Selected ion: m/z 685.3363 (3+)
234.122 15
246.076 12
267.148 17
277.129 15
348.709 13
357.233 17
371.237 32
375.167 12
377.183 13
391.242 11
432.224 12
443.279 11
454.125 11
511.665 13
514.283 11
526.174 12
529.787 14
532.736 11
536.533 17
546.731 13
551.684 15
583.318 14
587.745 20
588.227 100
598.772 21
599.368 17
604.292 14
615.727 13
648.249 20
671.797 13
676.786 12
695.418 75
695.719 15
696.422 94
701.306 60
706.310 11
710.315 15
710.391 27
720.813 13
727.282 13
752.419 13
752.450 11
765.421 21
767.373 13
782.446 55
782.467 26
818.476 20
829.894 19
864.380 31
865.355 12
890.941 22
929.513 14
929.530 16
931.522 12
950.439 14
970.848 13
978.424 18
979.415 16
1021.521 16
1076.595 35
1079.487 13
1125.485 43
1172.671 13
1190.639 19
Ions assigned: 371.24 = y3 +PVR, 695.42 = y6 +PLN, 782.45 = y7 +S, 929.51 = y8 +F, 1076.60 = y9 +F, 1190.64 = y10 +N, 588.23 = b5, 701.31 = b6 +I, 864.38 = b7 +Y, 978.42 = b8 +N, 1125.49 = b9 +F, 765.42 = y7-NH3, 529.79 = y9-H2O²⁺
Potential peptides:
  [Carbamidomethyl]-ATENDIYNFFSPLNPVR (moderate, 65%)
Neutral mass: 2052.987 Da

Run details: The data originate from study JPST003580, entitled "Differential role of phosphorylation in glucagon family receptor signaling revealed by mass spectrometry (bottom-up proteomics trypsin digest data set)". The sample was taken from Homo sapiens. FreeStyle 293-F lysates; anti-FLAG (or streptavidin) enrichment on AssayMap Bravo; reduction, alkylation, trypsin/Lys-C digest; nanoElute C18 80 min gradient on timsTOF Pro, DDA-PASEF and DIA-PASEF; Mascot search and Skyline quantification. Conditions of this sample: strain: FreeStyle 293-F; material: cells; treatment: biotinylated GCGR agonist; dose: 1 µM; time: 10 min. Digestion protease: trypsin.